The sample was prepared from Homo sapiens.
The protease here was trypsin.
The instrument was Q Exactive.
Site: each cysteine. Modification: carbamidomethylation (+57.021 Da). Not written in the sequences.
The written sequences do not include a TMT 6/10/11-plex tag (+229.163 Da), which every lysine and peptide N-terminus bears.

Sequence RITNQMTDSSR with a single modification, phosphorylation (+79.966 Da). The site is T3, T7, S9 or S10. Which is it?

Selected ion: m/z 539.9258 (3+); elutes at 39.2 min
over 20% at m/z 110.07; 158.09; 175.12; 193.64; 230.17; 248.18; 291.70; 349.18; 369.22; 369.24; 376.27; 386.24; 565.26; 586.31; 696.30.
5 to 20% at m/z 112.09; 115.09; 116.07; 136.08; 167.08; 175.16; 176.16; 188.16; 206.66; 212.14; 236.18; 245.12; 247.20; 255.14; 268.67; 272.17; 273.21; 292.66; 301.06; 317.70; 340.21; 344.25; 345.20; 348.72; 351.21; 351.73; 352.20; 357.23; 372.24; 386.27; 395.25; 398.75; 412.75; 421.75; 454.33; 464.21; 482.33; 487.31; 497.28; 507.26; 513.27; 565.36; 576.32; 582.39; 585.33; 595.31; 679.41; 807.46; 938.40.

Modification site T3, peptide RIT[Phospho]NQMTDSSR. Compatible with y5 at 565.26, y6 at 696.30 and y8 at 938.40: T3. Not compatible: T7. The modification must be on T3, not on S9, to fit y3 at 349.18, y5 at 565.26 and y6 at 696.30. The ion evidence from y3 at 349.18, y5 at 565.26 and y6 at 696.30 matches a modified T3 and not a modification on S10.

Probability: 99%
Marked peaks: 175.12 = y1; 349.18 = y3; 464.21 = y4; 565.26 = y5; 696.30 = y6; 938.40 = y8; 386.27 = b1; 193.64 = b1^2; 158.09 = y1-NH3; 245.12 = y2-NH3; 482.33 = b2-NH3; 582.39 = b3-H3PO4; 291.70 = b3-H3PO4^2; 348.72 = b4-H3PO4^2; 412.75 = b5-H3PO4^2; 586.31 = b8-H3PO4^2; 507.26 = precursor-H3PO4^3; 112.09 = imm(R-NH3); 230.17 = whole tag